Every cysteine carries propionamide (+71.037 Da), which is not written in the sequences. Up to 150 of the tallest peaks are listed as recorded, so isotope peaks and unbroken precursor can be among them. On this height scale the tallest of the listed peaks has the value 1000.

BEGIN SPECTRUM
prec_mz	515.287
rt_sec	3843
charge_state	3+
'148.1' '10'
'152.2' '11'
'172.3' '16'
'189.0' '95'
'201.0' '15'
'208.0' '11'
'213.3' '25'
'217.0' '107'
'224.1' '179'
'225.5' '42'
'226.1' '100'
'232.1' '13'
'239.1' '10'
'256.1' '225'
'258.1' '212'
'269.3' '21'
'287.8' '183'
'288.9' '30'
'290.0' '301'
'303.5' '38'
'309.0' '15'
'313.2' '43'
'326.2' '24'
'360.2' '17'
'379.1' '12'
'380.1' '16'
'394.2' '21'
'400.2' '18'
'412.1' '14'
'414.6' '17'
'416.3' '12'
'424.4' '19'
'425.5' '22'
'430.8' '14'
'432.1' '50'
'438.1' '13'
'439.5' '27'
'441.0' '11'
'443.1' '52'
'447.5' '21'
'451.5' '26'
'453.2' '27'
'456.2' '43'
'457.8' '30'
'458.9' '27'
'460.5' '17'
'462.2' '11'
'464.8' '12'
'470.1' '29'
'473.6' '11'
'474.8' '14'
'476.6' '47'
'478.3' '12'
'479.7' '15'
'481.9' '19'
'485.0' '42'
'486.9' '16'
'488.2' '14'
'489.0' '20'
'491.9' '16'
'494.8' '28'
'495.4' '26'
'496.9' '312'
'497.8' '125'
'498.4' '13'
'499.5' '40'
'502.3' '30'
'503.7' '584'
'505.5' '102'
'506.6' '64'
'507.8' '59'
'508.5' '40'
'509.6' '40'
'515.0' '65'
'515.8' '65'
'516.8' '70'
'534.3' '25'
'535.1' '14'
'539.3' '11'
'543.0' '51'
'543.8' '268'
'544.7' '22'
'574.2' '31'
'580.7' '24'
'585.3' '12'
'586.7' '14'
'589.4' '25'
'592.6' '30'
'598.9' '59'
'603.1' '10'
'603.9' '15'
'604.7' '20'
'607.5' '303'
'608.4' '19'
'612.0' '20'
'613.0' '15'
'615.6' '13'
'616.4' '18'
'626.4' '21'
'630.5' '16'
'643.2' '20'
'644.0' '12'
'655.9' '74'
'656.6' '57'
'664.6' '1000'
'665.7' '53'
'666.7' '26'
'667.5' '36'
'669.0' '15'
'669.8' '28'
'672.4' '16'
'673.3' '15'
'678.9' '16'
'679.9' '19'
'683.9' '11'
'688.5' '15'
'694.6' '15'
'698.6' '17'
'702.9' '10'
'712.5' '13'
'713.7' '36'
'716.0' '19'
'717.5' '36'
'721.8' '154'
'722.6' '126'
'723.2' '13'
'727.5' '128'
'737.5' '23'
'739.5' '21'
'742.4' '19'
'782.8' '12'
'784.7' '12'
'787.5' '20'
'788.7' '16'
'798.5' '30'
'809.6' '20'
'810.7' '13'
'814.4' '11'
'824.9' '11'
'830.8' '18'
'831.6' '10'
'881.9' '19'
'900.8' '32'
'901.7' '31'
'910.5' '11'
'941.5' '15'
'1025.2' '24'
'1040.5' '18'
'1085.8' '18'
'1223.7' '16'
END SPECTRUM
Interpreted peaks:
y12++	664.6
y11++	607.5
y10++	543.8
y13++	721.8
b2 or y3++	217.0
a2	189.0
b3-H2O	313.2
y6	717.5
y8++	451.5
b6	643.2
ID: TDNQALALTLAEKR - confident, 99%
Modifications: none
Monoisotopic mass: 1542.8366 Da
Intensity explained: 27%
Cleavages seen: 6 of 13
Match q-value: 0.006
Protein: Cell division protein FtsZ (ftsZ, A0A2A5T9U2)
Order not shown by the fragments: A5-L6, A7-L8, T9-R14

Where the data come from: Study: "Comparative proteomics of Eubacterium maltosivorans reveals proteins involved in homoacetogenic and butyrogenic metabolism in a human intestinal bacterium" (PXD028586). Source organism: Eubacterium maltosivorans. Cells harvested at late exponential phase; in-stage-tip preparation with DTT reduction, acrylamide alkylation, on-tip trypsin digestion on C18 membranes; nanoLC-MS/MS on an LTQ-Orbitrap XL. Experimental condition: material: cells; time: late exponential phase. Digestion was done with trypsin. Fragmentation = CID. Fragment m/z values are accurate only to about 0.5.